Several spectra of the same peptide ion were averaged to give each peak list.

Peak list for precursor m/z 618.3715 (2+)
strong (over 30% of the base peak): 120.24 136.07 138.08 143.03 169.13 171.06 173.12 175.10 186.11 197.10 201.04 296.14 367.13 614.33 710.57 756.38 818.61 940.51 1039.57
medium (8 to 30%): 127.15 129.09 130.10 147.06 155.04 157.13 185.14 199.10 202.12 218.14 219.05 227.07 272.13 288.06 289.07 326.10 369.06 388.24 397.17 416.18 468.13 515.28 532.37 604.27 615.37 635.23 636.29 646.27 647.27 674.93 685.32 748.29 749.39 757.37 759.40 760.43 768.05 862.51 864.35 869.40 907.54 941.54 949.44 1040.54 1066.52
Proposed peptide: PVVALAAPEVAAK
Confidence: very high, 99%
Formula: C57H98N14O16 | Monoisotopic mass: 1234.7285 Da | Share of listed intensity explained: 41% | Bonds covered: 10 of 12 | Order taken from the database: P1-V2, P8-E9
Peak annotations: 147.06 y1 | 218.14 y2 | 289.07 y3 | 388.24 y4 | 614.33 y6 | 685.32 y7 | 756.38 y8 | 869.40 y9 | 940.51 y10 | 1039.57 y11 | 197.10 b2 | 296.14 b3 | 367.13 b4 | 129.09 y1-H2O | 201.04 y2-NH3 | 272.13 y3-NH3 | 604.27 b7-H2O | 169.13 a2 | 615.37 y6 isotope | 757.37 y8 isotope | 941.54 y10 isotope | 1040.54 y11 isotope

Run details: Material from Zea mays was analysed. The experiment used HCD for fragmentation. Fragments were measured at unit resolution, so match them within 0.5 m/z.